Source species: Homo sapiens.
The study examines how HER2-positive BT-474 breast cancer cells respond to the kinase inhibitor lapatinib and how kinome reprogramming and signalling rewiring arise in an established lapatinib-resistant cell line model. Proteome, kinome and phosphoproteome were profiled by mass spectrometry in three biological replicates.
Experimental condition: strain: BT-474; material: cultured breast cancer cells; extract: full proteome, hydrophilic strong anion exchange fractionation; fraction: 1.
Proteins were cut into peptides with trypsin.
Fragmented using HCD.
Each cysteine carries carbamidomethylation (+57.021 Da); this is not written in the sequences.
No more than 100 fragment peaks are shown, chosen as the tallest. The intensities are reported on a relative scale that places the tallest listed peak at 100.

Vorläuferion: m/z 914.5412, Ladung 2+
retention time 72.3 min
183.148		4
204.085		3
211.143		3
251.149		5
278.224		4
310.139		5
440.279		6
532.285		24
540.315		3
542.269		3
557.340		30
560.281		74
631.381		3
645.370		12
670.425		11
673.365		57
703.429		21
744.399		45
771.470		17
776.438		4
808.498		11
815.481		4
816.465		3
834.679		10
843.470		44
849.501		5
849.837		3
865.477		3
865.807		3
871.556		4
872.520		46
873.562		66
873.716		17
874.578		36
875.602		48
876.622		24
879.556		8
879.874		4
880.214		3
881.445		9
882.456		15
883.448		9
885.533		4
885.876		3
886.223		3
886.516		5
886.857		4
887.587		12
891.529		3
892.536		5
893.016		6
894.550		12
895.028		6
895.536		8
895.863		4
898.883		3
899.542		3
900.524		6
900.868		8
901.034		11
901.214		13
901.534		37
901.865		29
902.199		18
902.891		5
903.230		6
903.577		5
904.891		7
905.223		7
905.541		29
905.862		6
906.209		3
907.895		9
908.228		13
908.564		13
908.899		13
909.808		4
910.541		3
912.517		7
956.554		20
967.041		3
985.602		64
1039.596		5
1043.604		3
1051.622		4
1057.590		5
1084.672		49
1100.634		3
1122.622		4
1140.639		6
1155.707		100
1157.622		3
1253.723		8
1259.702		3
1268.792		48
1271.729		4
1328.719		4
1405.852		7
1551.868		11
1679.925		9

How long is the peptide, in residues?
Number of residues: 17.

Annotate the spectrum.
1155.71 is y11 | 560.28 is b5 | 985.60 is y9 | 673.37 is b6 | 1084.67 is y10 | 1268.79 is y12 | 872.52 is y8 | 744.40 is b7 | 843.47 is b8 | 557.34 is y5 | 532.29 is a5 | 703.43 is y13++ | 956.55 is b9 | 771.47 is y7 | 645.37 is a6 | 670.43 is y6 | 808.50 is y15++ | 1253.72 is b12-H2O | 1405.85 is y13 | 1140.64 is b11-H2O | 251.15 is LH internal | 310.14 is b3 | 1039.60 is b10-H2O | 815.48 is a8 | 1271.73 is b12 | 183.15 is PL-CO internal | 542.27 is b5-H2O | 211.14 is PL internal | 540.32 is y5-NH3

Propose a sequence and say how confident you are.
[Gln->pyro-Glu]-QTPLHLAVITTLPSVVR - confident, 99%

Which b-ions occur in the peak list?
b3, b5, b6, b7, b8, b9 and b12.

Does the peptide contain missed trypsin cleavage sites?
No missed cleavages.